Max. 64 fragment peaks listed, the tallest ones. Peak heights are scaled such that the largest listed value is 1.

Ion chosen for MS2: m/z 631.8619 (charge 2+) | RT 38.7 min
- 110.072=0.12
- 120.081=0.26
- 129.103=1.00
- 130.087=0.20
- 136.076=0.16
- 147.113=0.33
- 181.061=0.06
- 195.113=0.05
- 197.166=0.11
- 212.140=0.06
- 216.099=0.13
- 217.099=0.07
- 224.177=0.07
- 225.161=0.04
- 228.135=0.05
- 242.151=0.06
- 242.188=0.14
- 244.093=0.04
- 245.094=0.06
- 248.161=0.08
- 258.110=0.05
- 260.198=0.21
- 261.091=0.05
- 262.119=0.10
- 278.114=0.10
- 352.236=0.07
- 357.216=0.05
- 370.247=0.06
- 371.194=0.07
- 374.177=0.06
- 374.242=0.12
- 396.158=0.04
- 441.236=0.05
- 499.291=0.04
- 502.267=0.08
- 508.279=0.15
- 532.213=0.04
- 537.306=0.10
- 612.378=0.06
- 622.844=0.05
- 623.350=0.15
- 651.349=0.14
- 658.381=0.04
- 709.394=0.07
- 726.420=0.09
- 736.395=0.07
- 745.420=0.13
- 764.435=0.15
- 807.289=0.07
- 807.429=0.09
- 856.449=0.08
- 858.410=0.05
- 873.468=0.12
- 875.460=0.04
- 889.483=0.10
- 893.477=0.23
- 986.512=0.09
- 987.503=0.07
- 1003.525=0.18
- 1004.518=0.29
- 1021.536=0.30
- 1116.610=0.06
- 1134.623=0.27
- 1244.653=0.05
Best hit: KLQELNYNLK (99%)
Modified residues: none | Elemental formula: C57H95N15O17 | Calculated monoisotopic mass: 1261.7030 Da | Precursor error: +4.9 ppm | Matched intensity: 68% | Bond coverage: 9 of 9 | Observed mass: 1261.709 Da
Matched peaks:
- 110.072=0.12 <?>
- 120.081=0.26 <?>
- 129.103=1.00 <y1-H2O>
- 130.087=0.20 <y1-NH3>
- 136.076=0.16 <Y immonium>
- 147.113=0.33 <y1>
- 181.061=0.06 <?>
- 195.113=0.05 <?>
- 197.166=0.11 <?>
- 212.140=0.06 <?>
- 216.099=0.13 <?>
- 217.099=0.07 <?>
- 224.177=0.07 <b2-H2O>
- 225.161=0.04 <b2-NH3>
- 228.135=0.05 <int LN>
- 242.151=0.06 <int LQ>
- 242.188=0.14 <b2>
- 244.093=0.04 <?>
- 245.094=0.06 <?>
- 248.161=0.08 <?>
- 258.110=0.05 <int QE>
- 260.198=0.21 <y2>
- 261.091=0.05 <?>
- 262.119=0.10 <?>
- 278.114=0.10 <int NY>
- 352.236=0.07 <b3-H2O>
- 357.216=0.05 <y3-NH3>
- 370.247=0.06 <b3>
- 371.194=0.07 <int LQE>
- 374.177=0.06 <?>
- 374.242=0.12 <y3>
- 396.158=0.04 <?>
- 441.236=0.05 <?>
- 499.291=0.04 <b4>
- 502.267=0.08 <b8(2+)>
- 508.279=0.15 <?>
- 532.213=0.04 <?>
- 537.306=0.10 <y4>
- 612.378=0.06 <b5>
- 622.844=0.05 <?>
- 623.350=0.15 <p-NH3(2+)>
- 651.349=0.14 <y5>
- 658.381=0.04 <?>
- 709.394=0.07 <b6-NH3>
- 726.420=0.09 <b6>
- 736.395=0.07 <?>
- 745.420=0.13 <?>
- 764.435=0.15 <y6>
- 807.289=0.07 <?>
- 807.429=0.09 <?>
- 856.449=0.08 <?>
- 858.410=0.05 <?>
- 873.468=0.12 <?>
- 875.460=0.04 <y7-H2O>
- 889.483=0.10 <b7>
- 893.477=0.23 <y7>
- 986.512=0.09 <?>
- 987.503=0.07 <?>
- 1003.525=0.18 <b8>
- 1004.518=0.29 <y8-NH3>
- 1021.536=0.30 <y8>
- 1116.610=0.06 <b9>
- 1134.623=0.27 <y9>
- 1244.653=0.05 <?>

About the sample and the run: organism=Homo sapiens. Note that fragmentation was by HCD.